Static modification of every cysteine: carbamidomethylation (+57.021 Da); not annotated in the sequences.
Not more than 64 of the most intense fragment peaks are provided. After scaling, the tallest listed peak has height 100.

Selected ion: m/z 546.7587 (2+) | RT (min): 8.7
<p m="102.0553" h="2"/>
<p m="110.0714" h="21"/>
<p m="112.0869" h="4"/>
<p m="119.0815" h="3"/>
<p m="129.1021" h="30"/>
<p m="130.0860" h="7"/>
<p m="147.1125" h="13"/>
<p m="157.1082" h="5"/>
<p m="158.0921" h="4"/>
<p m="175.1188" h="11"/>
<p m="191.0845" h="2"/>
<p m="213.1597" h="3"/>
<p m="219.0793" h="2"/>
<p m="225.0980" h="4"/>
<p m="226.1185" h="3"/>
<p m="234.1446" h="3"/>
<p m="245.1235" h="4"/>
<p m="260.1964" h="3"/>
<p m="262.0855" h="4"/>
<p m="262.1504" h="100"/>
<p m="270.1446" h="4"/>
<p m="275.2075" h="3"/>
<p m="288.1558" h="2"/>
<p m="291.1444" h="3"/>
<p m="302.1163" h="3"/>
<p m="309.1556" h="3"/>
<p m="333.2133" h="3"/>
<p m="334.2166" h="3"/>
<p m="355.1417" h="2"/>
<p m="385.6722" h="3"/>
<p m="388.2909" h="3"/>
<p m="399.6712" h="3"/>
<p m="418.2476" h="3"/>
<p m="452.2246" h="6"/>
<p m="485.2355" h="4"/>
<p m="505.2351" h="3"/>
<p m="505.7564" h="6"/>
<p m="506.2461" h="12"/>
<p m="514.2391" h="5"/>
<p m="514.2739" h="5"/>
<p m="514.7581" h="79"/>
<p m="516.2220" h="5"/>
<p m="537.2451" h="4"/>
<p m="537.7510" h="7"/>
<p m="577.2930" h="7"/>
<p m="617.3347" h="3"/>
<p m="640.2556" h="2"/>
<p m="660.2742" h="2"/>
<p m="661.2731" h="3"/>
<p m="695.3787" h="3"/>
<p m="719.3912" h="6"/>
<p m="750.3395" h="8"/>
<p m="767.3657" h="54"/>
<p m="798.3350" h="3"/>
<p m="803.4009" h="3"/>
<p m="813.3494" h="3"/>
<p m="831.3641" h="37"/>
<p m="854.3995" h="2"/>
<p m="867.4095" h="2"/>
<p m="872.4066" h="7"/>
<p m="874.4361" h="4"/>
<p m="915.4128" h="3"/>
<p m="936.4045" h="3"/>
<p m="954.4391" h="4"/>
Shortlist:
  RPM(ox)DSLDSR	confident, 99%
Modifications: oxidation on M3 | Chemical formula: C42H73N15O17S | Calculated mass: 1091.5030 Da | Precursor mass error: -0.1 ppm | From protein: Signal transducer and activator of transcription 5A (STAT5A, P42229) | Position in protein: 770-778
Assignments: 262.1504 is y(2); 514.7581 is parent-CH4SO(2+); 767.3657 is b(7)-CH4SO; 831.3641 is b(7); 175.1188 is y(1); 577.2930 is y(5); 872.4066 is y(8)-CH4SO; 537.7510 is parent-H2O(2+); 452.2246 is b(4)-CH4SO; 157.1082 is y(1)-H2O; 516.2220 is b(4); 245.1235 is y(2)-NH3; 112.0869 is Imm-R-NH3; 158.0921 is y(1)-NH3; 813.3494 is b(7)-H2O; 936.4045 is y(8); 854.3995 is b(8)-CH4SO

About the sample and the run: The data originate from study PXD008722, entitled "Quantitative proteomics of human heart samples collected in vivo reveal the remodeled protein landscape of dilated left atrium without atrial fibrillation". Organism of origin: Homo sapiens. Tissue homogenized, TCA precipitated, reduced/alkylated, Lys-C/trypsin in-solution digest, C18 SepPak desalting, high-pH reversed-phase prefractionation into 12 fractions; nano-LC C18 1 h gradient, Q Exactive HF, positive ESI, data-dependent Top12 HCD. The sample: material: right atrium biopsy; clinical group: mitral valve regurgitation; fraction: 3. Protease: trypsin. Fragmentation type: HCD.